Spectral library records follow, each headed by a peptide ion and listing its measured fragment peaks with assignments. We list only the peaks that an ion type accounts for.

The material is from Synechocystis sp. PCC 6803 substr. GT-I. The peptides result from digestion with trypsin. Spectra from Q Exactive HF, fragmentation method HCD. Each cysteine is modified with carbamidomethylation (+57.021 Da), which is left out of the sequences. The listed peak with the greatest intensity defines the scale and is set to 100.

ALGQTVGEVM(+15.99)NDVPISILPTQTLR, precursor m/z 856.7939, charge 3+
<p m="183.149" h="27"/> internal PI-CO;
<p m="185.128" h="4"/> b2+;
<p m="201.124" h="4"/> internal TV;
<p m="211.144" h="14"/> internal PI;
<p m="242.150" h="3"/> b3+;
<p m="258.145" h="3"/> internal TVG;
<p m="280.166" h="27"/> internal PIS-H2O;
<p m="298.176" h="16"/> internal PIS;
<p m="299.170" h="4"/> internal LGQ;
<p m="358.208" h="6"/> y6++;
<p m="370.208" h="5"/> b4+;
<p m="377.112" h="7"/> internal M(+15.99)ND;
<p m="411.260" h="7"/> internal PISI;
<p m="414.750" h="3"/> y7++;
<p m="471.257" h="4"/> b5+;
<p m="476.181" h="9"/> internal VM(+15.99)ND;
<p m="524.346" h="5"/> internal PISIL;
<p m="552.314" h="8"/> b6-H2O+;
<p m="570.325" h="8"/> b6+;
<p m="618.357" h="3"/> y5+;
<p m="619.877" h="11"/> y11++;
<p m="698.385" h="3"/> y6-NH3+;
<p m="715.410" h="100"/> y6+;
<p m="738.376" h="3"/> b8-H2O+;
<p m="739.364" h="3"/> b8-NH3+;
<p m="756.388" h="5"/> b8+;
<p m="828.493" h="40"/> y7+;
<p m="837.447" h="4"/> b9-H2O+;
<p m="848.944" h="4"/> y15-NH3++;
<p m="941.578" h="16"/> y8+;
<p m="1002.493" h="3"/> b10+;
<p m="1028.610" h="48"/> y9+;
<p m="1141.694" h="9"/> y10+;
<p m="1213.549" h="3"/> b12-H2O+;
<p m="1231.563" h="15"/> b12+;
<p m="1238.747" h="78"/> y11+;
<p m="1266.635" h="3"/> b13-CH4SO+;
<p m="1312.623" h="8"/> b13-H2O+;
<p m="1313.613" h="8"/> b13-NH3+;
<p m="1330.632" h="25"/> b13+
Confidence in the match: 99%

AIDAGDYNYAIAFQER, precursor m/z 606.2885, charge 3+
<p m="136.076" h="74"/> immonium Y;
<p m="157.134" h="71"/> a2+;
<p m="158.092" h="3"/> y1-NH3+;
<p m="159.076" h="5"/> internal DA-CO;
<p m="175.119" h="17"/> y1+;
<p m="185.128" h="26"/> b2+;
<p m="187.071" h="8"/> internal DA;
<p m="229.118" h="3"/> internal ID;
<p m="244.093" h="5"/> internal DAG;
<p m="278.114" h="8"/> internal YN;
<p m="287.134" h="2"/> y2-NH3+;
<p m="290.147" h="3"/> y4++;
<p m="300.155" h="16"/> b3+;
<p m="304.161" h="5"/> y2+;
<p m="349.150" h="3"/> internal NYA;
<p m="359.119" h="10"/> internal DAGD;
<p m="371.195" h="3"/> b4+;
<p m="415.194" h="3"/> y3-NH3+;
<p m="432.220" h="15"/> y3+;
<p m="525.230" h="3"/> b6-H2O+;
<p m="543.241" h="7"/> b6+;
<p m="562.261" h="3"/> y4-NH3+;
<p m="579.288" h="50"/> y4+;
<p m="633.298" h="3"/> y5-NH3+;
<p m="650.325" h="100"/> y5+;
<p m="706.303" h="4"/> b7+;
<p m="763.410" h="77"/> y6+;
<p m="802.337" h="3"/> b8-H2O+;
<p m="803.324" h="3"/> b8-NH3+;
<p m="820.347" h="21"/> b8+;
<p m="834.446" h="42"/> y7+;
<p m="965.399" h="2"/> b9-H2O+;
<p m="966.387" h="3"/> b9-NH3+;
<p m="983.411" h="10"/> b9+;
<p m="997.511" h="14"/> y8+;
<p m="1037.424" h="3"/> b10-NH3+;
<p m="1054.452" h="5"/> b10+;
<p m="1111.555" h="9"/> y9+;
<p m="1274.614" h="3"/> y10+
Confidence in the match: 99%